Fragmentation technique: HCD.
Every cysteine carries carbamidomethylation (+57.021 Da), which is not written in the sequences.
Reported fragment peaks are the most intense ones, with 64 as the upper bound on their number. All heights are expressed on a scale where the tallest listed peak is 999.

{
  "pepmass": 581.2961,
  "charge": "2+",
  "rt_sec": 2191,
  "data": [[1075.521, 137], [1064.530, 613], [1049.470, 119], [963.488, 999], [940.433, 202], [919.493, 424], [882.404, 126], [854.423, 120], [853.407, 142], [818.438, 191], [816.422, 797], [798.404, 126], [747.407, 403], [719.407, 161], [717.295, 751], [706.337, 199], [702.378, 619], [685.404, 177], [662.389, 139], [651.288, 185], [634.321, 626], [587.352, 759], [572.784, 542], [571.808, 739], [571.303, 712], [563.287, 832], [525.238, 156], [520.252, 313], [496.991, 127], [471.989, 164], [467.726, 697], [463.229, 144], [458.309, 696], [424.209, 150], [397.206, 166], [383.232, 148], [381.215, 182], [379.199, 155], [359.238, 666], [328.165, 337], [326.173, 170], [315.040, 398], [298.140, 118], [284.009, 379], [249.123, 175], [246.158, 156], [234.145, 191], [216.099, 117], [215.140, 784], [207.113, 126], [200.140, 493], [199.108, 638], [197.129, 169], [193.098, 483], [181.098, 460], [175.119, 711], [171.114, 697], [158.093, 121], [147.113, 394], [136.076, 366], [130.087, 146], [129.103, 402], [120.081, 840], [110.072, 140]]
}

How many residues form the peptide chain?
Residue count: 10.

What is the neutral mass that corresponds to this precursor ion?
First m/z − 1.00728, then × 2: 1160.578 Da.

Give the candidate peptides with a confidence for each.
PTFNN[+0.9840]EVLAR, probability 90%

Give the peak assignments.
y8 = 963.488, immonium F = 120.081, y7 = 816.422, y5 = 587.352, y1 = 175.119, a2 = 171.114, y4 = 458.309, y3 = 359.238, b2 = 199.108, y6 = 702.378, y9 = 1064.530, p-NH3(2+) = 572.784, b2-H2O = 181.098, b3-H2O = 328.165, internal-TF = 249.123, y2 = 246.158, y7-H2O = 798.404, y1-NH3 = 158.093

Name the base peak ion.
m/z 963.488: y8, the last 8 residues (FNNEVLAR), charge 1+.

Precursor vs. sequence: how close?
Theory gives m/z 581.2986; the error is then -4.2 ppm.

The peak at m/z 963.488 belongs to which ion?
The m/z 963.488 peak is y8, meaning the last 8 residues (FNNEVLAR), charge 1+.

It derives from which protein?
TLD domain-containing protein 2 (TLDC2, A0PJX2), residues 191 to 200.